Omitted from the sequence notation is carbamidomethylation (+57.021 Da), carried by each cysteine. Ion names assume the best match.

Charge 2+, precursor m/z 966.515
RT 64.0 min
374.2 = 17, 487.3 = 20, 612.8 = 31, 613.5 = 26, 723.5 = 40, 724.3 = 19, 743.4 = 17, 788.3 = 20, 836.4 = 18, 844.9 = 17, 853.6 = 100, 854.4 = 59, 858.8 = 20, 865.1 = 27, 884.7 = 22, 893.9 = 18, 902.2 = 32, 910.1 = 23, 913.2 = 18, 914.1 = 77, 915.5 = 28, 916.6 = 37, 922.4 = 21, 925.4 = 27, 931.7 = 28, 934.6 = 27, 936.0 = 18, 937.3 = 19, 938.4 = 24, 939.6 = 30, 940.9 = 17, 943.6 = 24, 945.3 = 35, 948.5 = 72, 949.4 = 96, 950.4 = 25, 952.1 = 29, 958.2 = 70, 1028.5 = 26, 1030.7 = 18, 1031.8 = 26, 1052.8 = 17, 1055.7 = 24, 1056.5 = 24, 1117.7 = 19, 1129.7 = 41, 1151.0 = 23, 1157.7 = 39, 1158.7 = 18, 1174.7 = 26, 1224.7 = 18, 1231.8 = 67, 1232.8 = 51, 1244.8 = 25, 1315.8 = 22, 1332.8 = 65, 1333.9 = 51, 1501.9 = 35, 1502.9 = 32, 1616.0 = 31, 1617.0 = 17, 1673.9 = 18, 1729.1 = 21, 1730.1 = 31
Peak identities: b4 (487.3), y15++ (723.5), y16++ (788.3), y17++ (853.6), b17++ (865.1), y18++ (910.1), y11 (1117.7), b11 (1157.7), b11 iso1 (1158.7), y12 (1174.7), y13 (1231.8), y13 iso1 (1232.8), b12 (1244.8), y14-NH3 (1315.8), y14 (1332.8), y14 iso1 (1333.9), b15 (1501.9), b15 iso1 (1502.9), b16 (1616.0), b16 iso1 (1617.0), b17 (1729.1)
Putative IDs:
1) LIMELTGGGRESSGLNLGK (0.99)
Formula: C81H142N24O28S; Explained intensity: 37%; Cleavages seen: 13 of 18; Source protein: Myozenin-1 (Myoz1, Q9JK37); Protein's organism: Mus musculus

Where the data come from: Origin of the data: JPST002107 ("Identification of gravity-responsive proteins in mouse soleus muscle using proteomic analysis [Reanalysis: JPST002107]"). Sample source (organism): Mus musculus. Sample details: strain: C57BL/6J; material: soleus muscle; treatment: hypergravity. The peptides result from digestion with trypsin. Spectra from LTQ Orbitrap Elite. Low-resolution MS/MS; allow 0.5 m/z on fragment masses.